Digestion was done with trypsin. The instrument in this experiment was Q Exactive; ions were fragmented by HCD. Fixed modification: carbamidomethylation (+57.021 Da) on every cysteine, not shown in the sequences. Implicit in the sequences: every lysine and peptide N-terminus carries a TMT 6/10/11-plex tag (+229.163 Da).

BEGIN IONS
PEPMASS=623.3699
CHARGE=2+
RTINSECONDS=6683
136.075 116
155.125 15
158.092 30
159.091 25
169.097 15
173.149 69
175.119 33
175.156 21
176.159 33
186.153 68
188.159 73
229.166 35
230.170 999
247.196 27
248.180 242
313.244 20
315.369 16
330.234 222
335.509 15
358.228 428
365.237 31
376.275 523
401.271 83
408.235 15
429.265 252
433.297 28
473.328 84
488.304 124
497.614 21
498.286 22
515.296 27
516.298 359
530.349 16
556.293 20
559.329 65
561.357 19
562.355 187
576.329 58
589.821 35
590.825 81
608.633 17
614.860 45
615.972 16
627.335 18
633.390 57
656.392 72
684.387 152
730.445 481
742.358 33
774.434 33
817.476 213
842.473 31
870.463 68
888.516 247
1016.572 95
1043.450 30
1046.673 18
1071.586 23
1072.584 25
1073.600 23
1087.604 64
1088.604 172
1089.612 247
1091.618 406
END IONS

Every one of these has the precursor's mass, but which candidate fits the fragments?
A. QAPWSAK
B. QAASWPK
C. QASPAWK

The peptide is QASPAWK (C).

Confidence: 99%
Marked peaks: cleaved tag (230.17); y(1) (376.28); y(4) (730.45); b(1) (358.23); b(3) (516.30); b(2) (429.27); y(6) (888.52); a(1) (330.23); y(5) (817.48); y(2) (562.36); b(5) (684.39); a(3) (488.30); a(2) (401.27); a(5) (656.39); b(6) (870.46); y(3) (633.39); parent-17^2 (614.86); a(6) (842.47); immonium W (159.09); b(3)-18 (498.29); internal-PA (169.10)